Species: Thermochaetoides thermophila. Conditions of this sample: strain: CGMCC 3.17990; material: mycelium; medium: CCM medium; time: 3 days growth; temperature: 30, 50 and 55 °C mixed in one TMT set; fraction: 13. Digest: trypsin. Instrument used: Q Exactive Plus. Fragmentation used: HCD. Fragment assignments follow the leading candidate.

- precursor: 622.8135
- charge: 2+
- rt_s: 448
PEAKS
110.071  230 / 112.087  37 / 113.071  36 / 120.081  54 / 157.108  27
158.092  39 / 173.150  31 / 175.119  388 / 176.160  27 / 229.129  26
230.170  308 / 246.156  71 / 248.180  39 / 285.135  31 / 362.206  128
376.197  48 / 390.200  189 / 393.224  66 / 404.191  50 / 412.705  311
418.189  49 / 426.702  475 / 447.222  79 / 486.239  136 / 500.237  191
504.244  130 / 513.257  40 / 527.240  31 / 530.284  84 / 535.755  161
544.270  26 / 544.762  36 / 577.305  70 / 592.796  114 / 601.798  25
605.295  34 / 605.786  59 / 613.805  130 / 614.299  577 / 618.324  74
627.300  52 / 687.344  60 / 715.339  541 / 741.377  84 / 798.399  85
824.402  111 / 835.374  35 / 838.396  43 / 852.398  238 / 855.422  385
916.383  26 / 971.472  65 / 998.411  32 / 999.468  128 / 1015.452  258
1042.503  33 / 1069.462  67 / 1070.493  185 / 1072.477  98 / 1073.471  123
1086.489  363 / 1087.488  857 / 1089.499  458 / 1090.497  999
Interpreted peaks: 614.299 (parent-NH3^2), 715.339 (b5), 426.702 (b6^2), 175.119 (y1), 855.422 (y8), 230.170 (intact tag), 852.398 (b6), 110.071 (Imm-H), 500.237 (b7^2), 390.200 (b1), 1070.493 (b8), 535.755 (b8^2), 504.244 (b3), 613.805 (parent-H2O^2), 362.206 (a1), 999.468 (b7), 824.402 (a6), 798.399 (y7), 530.284 (y4), 741.377 (y6), 447.222 (b2), 246.156 (y2), 393.224 (y3), 971.472 (a7), 687.344 (a5), 120.081 (Imm-F), 627.300 (y5-NH3), 418.189 (b6-NH3^2), 376.197 (y3-NH3), 838.396 (y8-NH3), 513.257 (y4-NH3), 158.092 (y1-NH3), 112.087 (Imm-R-NH3), 835.374 (b6-NH3), 1042.503 (a8), 285.135 (internal-HF), 527.240 (b8-NH3^2), 157.108 (y1-H2O), 229.129 (y2-NH3)
Candidate peptides:
* [TMT6plex]-C[Carbamidomethyl]GGPNHFAR (90%)
Bond coverage: 7 of 8 | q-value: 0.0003 | Protein's organism: Chaetomium thermophilum | Residues whose order the peaks leave open: P4-N5